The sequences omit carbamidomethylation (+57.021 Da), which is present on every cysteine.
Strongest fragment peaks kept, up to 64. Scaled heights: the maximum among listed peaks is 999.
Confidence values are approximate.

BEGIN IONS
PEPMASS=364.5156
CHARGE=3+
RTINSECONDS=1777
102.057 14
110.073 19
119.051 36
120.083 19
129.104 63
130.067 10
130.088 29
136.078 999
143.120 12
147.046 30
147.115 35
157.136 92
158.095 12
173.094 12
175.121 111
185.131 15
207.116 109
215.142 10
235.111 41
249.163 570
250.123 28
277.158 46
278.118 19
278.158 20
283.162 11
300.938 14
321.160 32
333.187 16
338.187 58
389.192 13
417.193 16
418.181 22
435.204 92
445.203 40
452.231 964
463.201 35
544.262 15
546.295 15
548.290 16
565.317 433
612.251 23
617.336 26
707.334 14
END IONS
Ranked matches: {"AIEAYHEMK": "95%"}
Precursor error: +12.1 ppm; Matched intensity: 30%; Backbone bonds with an ion: 4 of 8; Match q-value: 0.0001; Protein match: Glycoside hydrolase family 1 protein (RAK27_00820, A0AAW9JNN0); Taxon: Carnobacterium maltaromaticum; Precursor neutral mass: 1090.525 Da
Assigned peaks: H immonium = 110.073, y1-NH3 = 130.088, Y immonium = 136.078, y1 = 147.115, a2 = 157.136, b2 = 185.131, y2 = 278.158, y3-H2O = 389.192, y7-H2O++ = 445.203, y4 = 544.262

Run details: Conditions of this sample: material: bacterial cells; medium: meat simulation medium; time: exponential growth phase. Protease for the digest: trypsin. The spectra come from Q Exactive HF-X, and fragmentation was by HCD.